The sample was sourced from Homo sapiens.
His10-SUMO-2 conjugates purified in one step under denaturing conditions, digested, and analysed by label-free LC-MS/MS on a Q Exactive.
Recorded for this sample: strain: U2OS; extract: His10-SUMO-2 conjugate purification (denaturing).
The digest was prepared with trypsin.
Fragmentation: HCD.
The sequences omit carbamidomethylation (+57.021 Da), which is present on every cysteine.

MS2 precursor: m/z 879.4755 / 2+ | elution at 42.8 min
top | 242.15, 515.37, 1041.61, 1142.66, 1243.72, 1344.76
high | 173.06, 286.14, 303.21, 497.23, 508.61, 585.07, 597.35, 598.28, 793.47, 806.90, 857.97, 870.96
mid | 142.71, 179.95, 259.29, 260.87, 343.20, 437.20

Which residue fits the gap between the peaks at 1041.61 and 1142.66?
gap=101.05; residue=threonine (T); residue mass=101.05

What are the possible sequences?
1) (carb)-EIQTTTGNQQVLVRK 0.99

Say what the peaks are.
173.06 is b1 | 242.15 is int IQ | 286.14 is b2 | 303.21 is y2 | 343.20 is int IQT | 497.23 is b4-H2O | 515.37 is y4 | 598.28 is b5-H2O | 870.96 is p-NH3(2+) | 1041.61 is y9 | 1142.66 is y10 | 1243.72 is y11 | 1344.76 is y12

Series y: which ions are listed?
y2, y4, y9, y10, y11 and y12.

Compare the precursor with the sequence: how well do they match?
Taking 879.4789 as the calculated m/z, the error equals -3.8 ppm.

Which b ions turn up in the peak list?
b1 and b2.